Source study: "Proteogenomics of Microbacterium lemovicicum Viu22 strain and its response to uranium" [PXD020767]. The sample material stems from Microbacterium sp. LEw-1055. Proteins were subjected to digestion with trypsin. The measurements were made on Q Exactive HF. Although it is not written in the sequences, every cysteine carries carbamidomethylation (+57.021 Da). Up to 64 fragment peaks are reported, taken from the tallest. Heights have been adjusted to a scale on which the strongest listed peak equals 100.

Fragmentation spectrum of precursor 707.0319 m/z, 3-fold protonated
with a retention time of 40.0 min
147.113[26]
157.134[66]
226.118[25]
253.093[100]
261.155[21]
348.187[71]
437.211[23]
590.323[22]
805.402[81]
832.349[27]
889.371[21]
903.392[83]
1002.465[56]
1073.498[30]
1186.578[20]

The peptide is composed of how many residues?
The peptide has 19 residues.

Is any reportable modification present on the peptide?
None to report.

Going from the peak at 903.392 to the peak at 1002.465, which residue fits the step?
The gap comes to 99.073. The residue that fits is valine (V), residue mass 99.068.

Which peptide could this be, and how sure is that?
AIHDHEEAVALKNTLESNK
Match confidence: firm
Competing matches: none found

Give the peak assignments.
147.113 y1
157.134 a2
253.093 int(HD)
261.155 y2
348.187 y3
437.211 b4
590.323 y5
805.402 y7
832.349 b7
903.392 b8
1002.465 b9
1073.498 b10
1186.578 b11